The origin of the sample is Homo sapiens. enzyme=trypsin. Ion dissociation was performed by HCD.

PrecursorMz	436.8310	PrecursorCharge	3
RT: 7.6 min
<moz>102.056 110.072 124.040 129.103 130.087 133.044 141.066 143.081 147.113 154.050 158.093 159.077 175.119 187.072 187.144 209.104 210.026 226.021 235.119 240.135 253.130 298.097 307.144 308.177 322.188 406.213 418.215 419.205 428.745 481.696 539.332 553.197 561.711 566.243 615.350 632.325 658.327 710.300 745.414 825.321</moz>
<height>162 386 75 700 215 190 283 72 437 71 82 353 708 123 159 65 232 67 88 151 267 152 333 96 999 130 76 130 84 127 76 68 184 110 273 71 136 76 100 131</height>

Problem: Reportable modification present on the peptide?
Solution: Yes, specifically carbamidomethylation on C3, carbamidomethylation on C8 and carbamidomethylation on C10.

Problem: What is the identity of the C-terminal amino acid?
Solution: Lysine, symbol K.

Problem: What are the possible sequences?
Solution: GEC(cam)HDGSC(cam)VC(cam)K (very high, 99%)

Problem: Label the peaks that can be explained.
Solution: imm(E) at 102.056, imm(H) at 110.072, y1-18 at 129.103, y1-17 at 130.087, imm(C(cam)) at 133.044, y1 at 147.113, a2 at 159.077, b2 at 187.072, y2 at 307.144, y3 at 406.213, y8^2+ at 481.696, y9-17^2+ at 553.197, y9^2+ at 561.711, y4 at 566.243, y6 at 710.300, y7 at 825.321